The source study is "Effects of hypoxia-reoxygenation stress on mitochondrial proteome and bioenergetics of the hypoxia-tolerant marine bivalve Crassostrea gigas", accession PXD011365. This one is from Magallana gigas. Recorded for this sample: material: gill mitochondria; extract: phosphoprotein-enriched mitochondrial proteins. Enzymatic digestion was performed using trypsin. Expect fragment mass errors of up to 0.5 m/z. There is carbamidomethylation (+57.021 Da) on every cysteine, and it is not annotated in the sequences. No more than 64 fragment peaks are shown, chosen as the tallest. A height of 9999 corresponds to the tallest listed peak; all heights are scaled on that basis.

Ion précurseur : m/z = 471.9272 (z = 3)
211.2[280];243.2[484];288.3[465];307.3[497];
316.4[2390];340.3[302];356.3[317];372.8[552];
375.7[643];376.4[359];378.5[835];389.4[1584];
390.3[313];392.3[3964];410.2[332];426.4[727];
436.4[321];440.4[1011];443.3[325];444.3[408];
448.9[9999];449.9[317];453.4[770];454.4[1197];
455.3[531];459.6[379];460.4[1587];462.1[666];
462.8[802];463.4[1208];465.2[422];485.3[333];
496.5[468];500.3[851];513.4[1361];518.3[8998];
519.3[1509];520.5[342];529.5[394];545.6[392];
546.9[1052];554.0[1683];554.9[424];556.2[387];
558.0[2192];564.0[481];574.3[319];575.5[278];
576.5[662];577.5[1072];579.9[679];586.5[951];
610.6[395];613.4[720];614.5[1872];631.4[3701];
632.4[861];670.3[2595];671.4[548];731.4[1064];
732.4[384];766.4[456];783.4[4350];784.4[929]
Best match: NQIEANILETIR
Probability: 99%
Modifications: none
Error: -1.8 ppm
Explained intensity: 63%
Residues whose order the peaks leave open: N1-Q2, I11-R12
Assigned peaks:
211.2[280] [?];243.2[484] [b2+];288.3[465] [y2+];307.3[497] [?];
316.4[2390] [y5++];340.3[302] [?];356.3[317] [b3+];372.8[552] [y6++];
375.7[643] [?];376.4[359] [?];378.5[835] [?];389.4[1584] [y3+];
390.3[313] [y3+ isotope];392.3[3964] [b7++];410.2[332] [?];426.4[727] [?];
436.4[321] [?];440.4[1011] [?];443.3[325] [?];444.3[408] [?];
448.9[9999] [b8++];449.9[317] [?];453.4[770] [?];454.4[1197] [?];
455.3[531] [?];459.6[379] [?];460.4[1587] [?];462.1[666] [?];
462.8[802] [?];463.4[1208] [?];465.2[422] [?];485.3[333] [b4+];
496.5[468] [?];500.3[851] [y4-H2O+];513.4[1361] [b9++];518.3[8998] [y4+];
519.3[1509] [y4+ isotope];520.5[342] [?];529.5[394] [?];545.6[392] [?];
546.9[1052] [?];554.0[1683] [?];554.9[424] [?];556.2[387] [b5+];
558.0[2192] [?];564.0[481] [?];574.3[319] [?];575.5[278] [?];
576.5[662] [?];577.5[1072] [y10-H2O++];579.9[679] [?];586.5[951] [y10++];
610.6[395] [?];613.4[720] [?];614.5[1872] [?];631.4[3701] [y5+];
632.4[861] [y5+ isotope];670.3[2595] [b6+];671.4[548] [b6+ isotope];731.4[1064] [?];
732.4[384] [?];766.4[456] [?];783.4[4350] [b7+];784.4[929] [b7+ isotope]